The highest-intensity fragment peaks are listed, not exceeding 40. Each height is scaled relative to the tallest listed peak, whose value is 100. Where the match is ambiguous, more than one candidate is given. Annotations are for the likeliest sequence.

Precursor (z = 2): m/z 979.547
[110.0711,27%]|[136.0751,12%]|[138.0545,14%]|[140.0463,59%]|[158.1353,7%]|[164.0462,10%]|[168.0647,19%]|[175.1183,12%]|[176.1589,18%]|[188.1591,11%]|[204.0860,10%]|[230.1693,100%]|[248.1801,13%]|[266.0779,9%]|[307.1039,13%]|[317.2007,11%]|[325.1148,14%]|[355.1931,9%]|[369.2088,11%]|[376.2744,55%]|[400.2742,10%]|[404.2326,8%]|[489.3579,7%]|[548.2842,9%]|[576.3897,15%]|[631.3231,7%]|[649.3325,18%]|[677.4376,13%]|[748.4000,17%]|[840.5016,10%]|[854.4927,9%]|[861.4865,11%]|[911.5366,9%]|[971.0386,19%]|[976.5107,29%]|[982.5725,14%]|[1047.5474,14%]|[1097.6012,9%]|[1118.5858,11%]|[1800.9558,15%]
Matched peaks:
376.27  y1 +K[TMT6plex]
489.36  y2 +I
576.39  y3 +S
677.44  y4 +T
840.50  y5 +Y
911.54  y6 +A
982.57  y7 +A
1097.60  y8 +D
317.20  b1 +[TMT6plex]-S
404.23  b2 +S
548.28  b4 +GS
649.33  b5 +T
748.40  b6 +V
861.49  b7 +I
976.51  b8 +D
1047.55  b9 +A
1118.59  b10 +A
631.32  b5-H2O
136.08  immonium Y
230.17  tag ion
Putative IDs:
- [TMT6plex]-SSGSTVIDAAYTSIK[TMT6plex] (almost certain)
Formula: C80[13C]8H146N18[15N]2O29
Calculated mass: 1957.0774 Da
Intensity explained: 55%
Cleavages seen: 13 of 14
Taxon: Nematostella vectensis
Neutral mass: 1957.079 Da

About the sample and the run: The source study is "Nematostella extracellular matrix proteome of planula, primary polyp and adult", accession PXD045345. The sample was prepared from Nematostella vectensis. Recorded for this sample: material: decellularized mesoglea (extracellular matrix). Protease used: trypsin. Instrument of acquisition: Q Exactive.